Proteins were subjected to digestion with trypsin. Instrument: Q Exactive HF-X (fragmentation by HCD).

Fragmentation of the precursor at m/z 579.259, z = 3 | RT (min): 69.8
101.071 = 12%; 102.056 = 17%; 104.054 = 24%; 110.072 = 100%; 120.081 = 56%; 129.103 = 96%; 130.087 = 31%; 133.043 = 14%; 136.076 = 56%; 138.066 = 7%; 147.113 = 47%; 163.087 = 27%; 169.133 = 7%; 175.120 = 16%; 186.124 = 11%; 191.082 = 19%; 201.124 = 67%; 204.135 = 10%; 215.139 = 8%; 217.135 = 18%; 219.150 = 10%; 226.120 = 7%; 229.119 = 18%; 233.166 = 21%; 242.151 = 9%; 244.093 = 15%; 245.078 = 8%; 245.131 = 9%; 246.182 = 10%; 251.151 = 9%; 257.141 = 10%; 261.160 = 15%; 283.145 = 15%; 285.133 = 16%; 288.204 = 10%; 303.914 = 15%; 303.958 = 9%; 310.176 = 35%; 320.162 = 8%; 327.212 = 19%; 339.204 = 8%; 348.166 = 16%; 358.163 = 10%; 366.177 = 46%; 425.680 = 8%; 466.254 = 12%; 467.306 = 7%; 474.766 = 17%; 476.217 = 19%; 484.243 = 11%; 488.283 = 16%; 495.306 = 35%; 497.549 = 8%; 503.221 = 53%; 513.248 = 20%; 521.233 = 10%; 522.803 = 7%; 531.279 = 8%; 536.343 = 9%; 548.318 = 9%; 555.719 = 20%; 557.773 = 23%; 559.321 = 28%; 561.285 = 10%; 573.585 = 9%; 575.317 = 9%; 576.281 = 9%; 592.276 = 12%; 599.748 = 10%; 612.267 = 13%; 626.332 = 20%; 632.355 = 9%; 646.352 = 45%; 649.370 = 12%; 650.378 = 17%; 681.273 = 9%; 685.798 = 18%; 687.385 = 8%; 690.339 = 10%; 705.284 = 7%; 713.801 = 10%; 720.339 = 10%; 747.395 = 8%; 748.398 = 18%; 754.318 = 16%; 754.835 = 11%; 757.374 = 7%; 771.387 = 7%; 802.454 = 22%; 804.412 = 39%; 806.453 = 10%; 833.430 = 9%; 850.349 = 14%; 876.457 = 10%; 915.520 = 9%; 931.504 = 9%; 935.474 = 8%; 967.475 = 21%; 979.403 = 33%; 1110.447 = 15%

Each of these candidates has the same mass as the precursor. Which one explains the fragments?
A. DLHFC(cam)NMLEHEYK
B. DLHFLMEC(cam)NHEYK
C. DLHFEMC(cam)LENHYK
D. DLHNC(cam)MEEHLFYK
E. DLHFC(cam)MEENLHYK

B = DLHFLMEC(cam)NHEYK. The matched b and y ions number 10 for A, 17 for B, 10 for C, 7 for D and 9 for E.

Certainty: very strong, 99%
Marked peaks:
147.113,y1+
310.176,y2+
576.281,y4+
850.349,y6+
425.680,y6++
979.403,y7+
1110.447,y8+
555.719,y8++
612.267,y9++
685.798,y10++
754.318,y11++
503.221,y11+++
229.119,b2+
366.177,b3+
513.248,b4+
626.332,b5+
757.374,b6+
713.801,b11++
129.103,y1-H2O+
130.087,y1-NH3+
348.166,b3-H2O+
705.284,b11-NH3++
201.124,a2+
573.585,p-NH3+++
102.056,imm E
104.054,imm M
110.072,imm H
120.081,imm F
133.043,imm C(cam)
136.076,imm Y